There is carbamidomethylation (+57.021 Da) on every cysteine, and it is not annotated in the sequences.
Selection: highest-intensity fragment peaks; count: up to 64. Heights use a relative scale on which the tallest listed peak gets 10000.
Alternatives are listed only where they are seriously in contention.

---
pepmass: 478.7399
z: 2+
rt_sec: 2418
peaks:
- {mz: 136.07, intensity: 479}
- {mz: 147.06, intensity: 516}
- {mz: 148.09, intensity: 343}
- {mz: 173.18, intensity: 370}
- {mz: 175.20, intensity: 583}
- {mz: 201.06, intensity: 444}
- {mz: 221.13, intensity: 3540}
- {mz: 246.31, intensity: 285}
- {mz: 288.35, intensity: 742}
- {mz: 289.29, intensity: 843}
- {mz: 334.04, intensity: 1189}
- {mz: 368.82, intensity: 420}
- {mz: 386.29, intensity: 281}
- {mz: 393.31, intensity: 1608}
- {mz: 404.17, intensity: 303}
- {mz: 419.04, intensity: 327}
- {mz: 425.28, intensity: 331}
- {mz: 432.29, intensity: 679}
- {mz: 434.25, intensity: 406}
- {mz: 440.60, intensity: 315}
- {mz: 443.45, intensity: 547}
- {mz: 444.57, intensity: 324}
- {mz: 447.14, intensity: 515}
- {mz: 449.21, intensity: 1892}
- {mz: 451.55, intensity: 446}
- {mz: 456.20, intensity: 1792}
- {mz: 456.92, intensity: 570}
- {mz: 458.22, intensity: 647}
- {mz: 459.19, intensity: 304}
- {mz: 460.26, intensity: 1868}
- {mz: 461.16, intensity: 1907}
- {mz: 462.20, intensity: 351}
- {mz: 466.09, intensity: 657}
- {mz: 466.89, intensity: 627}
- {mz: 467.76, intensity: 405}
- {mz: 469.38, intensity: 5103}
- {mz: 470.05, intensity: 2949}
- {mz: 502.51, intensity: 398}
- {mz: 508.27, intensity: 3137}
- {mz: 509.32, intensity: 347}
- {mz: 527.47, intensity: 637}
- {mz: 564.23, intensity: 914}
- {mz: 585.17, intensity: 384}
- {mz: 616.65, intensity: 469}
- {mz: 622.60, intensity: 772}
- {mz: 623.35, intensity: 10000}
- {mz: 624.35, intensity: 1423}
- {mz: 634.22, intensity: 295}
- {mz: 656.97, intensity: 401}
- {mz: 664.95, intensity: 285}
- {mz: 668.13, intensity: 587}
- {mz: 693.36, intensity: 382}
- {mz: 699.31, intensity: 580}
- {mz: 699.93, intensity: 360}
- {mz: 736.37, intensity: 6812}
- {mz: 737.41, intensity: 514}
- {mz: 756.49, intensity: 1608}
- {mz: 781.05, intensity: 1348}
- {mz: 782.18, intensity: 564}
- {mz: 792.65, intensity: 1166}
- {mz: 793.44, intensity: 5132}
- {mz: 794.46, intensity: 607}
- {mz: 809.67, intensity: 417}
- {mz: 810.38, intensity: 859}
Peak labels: y1 +K (147.06) | y3 +FV (393.31) | y4 +N[Deamidated] (508.27) | y5 +D (623.35) | y6 +I (736.37) | y7 +G (793.44) | b2 +YG (221.13) | b3 +I (334.04) | b4 +D (449.21) | b5 +N[Deamidated] (564.23) | b7 +FV (810.38) | b6-H2O (693.36) | parent-H2O++ (469.38) | y4 13C (509.32) | y5 13C (624.35) | y6 13C (737.41) | y7 13C (794.46)
Best hit: YGIDN[Deamidated]FVK - 99%
Formula: C45H65N9O14
Precursor error: +0.2 ppm
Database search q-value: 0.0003
Order not shown by the fragments: F6-V7

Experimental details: The sample originates from Verticillium longisporum. Conditions of this sample: strain: Vl43; material: culture supernatant (exoproteome); medium: simulated xylem medium; time: 4 days in test medium after 4 days pre-culture. Proteolysis was carried out with trypsin. Instrument used: LTQ Orbitrap Velos. Fragmentation used: CID. Fragment m/z values are accurate only to about 0.5.